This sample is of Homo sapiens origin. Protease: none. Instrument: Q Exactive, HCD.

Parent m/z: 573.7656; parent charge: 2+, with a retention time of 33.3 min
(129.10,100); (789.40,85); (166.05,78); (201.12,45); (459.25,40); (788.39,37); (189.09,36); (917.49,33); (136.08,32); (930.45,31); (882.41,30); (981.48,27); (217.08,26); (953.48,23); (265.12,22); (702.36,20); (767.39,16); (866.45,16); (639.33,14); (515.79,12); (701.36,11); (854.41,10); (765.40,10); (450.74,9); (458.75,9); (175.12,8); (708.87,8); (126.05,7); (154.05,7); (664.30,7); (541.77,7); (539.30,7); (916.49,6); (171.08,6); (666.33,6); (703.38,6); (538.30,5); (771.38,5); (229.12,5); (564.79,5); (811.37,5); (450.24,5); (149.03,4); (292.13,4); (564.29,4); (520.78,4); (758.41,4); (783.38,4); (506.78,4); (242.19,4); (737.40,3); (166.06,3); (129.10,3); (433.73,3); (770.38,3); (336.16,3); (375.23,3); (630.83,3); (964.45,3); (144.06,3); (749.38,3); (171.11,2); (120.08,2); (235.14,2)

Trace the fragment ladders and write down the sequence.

The precursor, m/z 573.7656 with charge state 2+, has neutral mass 1145.517 Da.

Start at 19.018 (water plus a proton) and follow the y series from the C-terminus:
y1 166.05: +147.03 = M(+15.99)
y2 265.12: +99.07 = V
y3 336.16: +71.04 = A
y5 639.33: +303.17 = possibly F + R (order not shown)
y6 767.39: +128.06 = Q
y7 930.45: +163.06 = Y
Subtracting the last y ion from MH+: 216.07 = possibly C + L/I, or D + T, or E + S (order not shown)

Here is the b series, read from the N-terminus and starting from a proton (1.007):
b2 217.08: +216.07 = possibly D + T, or E + S (order not shown)
b? 664.30: +447.22 = an unresolved gap
b? 811.37: +147.07 = F
b? 882.41: +71.04 = A
b? 981.48: +99.07 = V
From the final b ion to the whole peptide (MH+ minus water): 147.03 = M(+15.99)

Across the two ladders, b 664.30 to the complement of y 639.33: 156.10 = R

What the steps support is {216.07}YQRFAVM(+15.99); they leave the rest open.

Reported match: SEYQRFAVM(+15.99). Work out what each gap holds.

Gap 216.07 -> SE (216.075)
Calculated mass 1145.518 Da; observed 1145.517 Da.

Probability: 0.99
Assignments:
m/z 120.08: imm. F
m/z 136.08: imm. Y
m/z 166.05: y(1)
m/z 189.09: a(2)
m/z 201.12: y(2)-64
m/z 217.08: b(2)
m/z 265.12: y(2)
m/z 336.16: y(3)
m/z 541.77: prec-64^2+
m/z 639.33: y(5)
m/z 664.30: b(5)
m/z 767.39: y(6)
m/z 783.38: a(6)
m/z 811.37: b(6)
m/z 854.41: a(7)
m/z 866.45: y(7)-64
m/z 882.41: b(7)
m/z 930.45: y(7)
m/z 953.48: a(8)
m/z 964.45: b(8)-17
m/z 981.48: b(8)